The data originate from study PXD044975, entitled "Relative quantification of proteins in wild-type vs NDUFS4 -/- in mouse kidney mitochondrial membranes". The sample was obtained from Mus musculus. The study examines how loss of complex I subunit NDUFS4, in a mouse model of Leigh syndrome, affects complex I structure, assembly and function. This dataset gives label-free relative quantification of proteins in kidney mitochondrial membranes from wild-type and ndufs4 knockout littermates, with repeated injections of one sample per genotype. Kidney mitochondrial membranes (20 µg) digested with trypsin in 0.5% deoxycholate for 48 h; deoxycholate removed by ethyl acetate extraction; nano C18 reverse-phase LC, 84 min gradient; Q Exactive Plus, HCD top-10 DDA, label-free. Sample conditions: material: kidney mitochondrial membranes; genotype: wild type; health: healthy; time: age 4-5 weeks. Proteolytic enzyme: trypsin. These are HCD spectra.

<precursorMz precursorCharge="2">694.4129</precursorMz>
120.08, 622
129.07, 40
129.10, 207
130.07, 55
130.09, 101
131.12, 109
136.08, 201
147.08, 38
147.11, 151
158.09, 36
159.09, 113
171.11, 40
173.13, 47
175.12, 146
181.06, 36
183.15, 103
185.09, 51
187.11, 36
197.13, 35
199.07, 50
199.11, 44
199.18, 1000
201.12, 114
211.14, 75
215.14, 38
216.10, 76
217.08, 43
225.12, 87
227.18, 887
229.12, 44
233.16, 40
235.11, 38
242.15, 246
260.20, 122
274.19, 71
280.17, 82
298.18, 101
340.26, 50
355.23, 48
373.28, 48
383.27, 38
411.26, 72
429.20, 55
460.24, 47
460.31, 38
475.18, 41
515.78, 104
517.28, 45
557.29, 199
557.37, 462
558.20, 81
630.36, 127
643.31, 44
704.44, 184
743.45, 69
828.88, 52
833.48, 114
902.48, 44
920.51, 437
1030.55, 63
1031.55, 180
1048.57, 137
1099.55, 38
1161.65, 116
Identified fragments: 199.18 -> a2, 227.18 -> b2, 120.08 -> Imm-F, 557.37 -> y5, 920.51 -> y8, 242.15 -> int(IQ), 129.10 -> y1-H2O, 704.44 -> y6, 1031.55 -> y9-NH3, 147.11 -> y1, 1048.57 -> y9, 260.20 -> y2, 1161.65 -> y10, 833.48 -> y7, 201.12 -> int(SL), 515.78 -> y9-H2O(2+), 298.18 -> int(PSL), 130.09 -> y1-NH3, 280.17 -> int(PSL-H2O), 216.10 -> int(QS), 411.26 -> int(PSLL), 1030.55 -> y9-H2O, 185.09 -> int(PS), 340.26 -> b3, 199.07 -> int(SE-H2O), 355.23 -> int(LIQ), 373.28 -> y3, 173.13 -> int(SL-CO), 217.08 -> int(SE), 460.31 -> y4
Suggested sequence: LLIQSEFPSLLK (99%)
Chemical formula: C66H110N14O18
Theoretical neutral mass: 1386.8123 Da
Precursor error: -0.7 ppm
Cleavages seen: 10 of 11
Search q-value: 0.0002
Source protein: Protein S100-G (S100g, P97816)
Protein's organism: Mus musculus
Order not shown by the fragments: none